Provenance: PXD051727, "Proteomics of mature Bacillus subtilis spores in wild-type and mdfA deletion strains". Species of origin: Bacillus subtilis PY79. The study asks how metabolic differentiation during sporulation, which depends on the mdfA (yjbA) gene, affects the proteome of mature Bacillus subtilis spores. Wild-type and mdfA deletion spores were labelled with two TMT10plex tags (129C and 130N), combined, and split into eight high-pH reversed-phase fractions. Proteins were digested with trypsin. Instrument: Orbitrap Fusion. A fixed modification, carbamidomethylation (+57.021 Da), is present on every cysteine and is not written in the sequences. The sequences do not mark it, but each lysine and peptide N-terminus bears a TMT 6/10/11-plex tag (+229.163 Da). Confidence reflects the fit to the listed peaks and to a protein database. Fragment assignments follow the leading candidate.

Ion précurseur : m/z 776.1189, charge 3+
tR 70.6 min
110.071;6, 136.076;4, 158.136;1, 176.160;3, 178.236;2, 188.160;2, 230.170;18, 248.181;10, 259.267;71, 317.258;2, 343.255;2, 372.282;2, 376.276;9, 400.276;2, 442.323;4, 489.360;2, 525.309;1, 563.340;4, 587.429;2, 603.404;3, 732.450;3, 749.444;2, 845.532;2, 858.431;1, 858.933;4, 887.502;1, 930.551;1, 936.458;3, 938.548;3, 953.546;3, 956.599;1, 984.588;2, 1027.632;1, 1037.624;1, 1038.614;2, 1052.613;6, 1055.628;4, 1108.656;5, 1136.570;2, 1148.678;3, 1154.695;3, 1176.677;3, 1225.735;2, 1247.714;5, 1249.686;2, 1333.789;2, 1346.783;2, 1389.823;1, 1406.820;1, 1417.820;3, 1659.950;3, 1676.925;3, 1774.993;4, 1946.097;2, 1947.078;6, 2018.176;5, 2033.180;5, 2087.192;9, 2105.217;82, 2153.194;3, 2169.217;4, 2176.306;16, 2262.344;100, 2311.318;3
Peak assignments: none
Putative IDs: unidentified